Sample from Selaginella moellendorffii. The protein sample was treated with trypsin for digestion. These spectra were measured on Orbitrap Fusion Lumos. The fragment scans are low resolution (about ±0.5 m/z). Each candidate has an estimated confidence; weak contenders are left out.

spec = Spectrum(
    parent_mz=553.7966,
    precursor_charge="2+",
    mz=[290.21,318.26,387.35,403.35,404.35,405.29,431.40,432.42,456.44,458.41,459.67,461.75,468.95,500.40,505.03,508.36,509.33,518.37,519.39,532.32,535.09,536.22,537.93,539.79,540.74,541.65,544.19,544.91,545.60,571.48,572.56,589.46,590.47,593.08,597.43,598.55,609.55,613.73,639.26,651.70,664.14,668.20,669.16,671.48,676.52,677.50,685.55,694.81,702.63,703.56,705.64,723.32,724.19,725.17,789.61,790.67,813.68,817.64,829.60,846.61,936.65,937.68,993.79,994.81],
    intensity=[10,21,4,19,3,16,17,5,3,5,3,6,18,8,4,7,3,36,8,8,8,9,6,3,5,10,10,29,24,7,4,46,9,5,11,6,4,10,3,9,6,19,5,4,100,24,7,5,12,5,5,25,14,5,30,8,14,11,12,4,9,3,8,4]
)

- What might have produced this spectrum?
  LGFLSALDDR (near certain)

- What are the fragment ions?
    290.21 y2 or a3
  318.26 b3
  387.35 y3-H2O
  403.35 a4
  405.29 y3
  431.40 b4
  432.42 b4 13C
  468.95 y8(2+)
  500.40 b5-H2O or y4-H2O
  518.37 y4 or b5
  544.91 parent-H2O(2+)
  589.46 y5
  590.47 y5 13C
  676.52 y6
  677.50 y6 13C
  702.63 b7
  703.56 b7 13C
  789.61 y7
  790.67 y7 13C
  817.64 b8
  936.65 y8
  937.68 y8 13C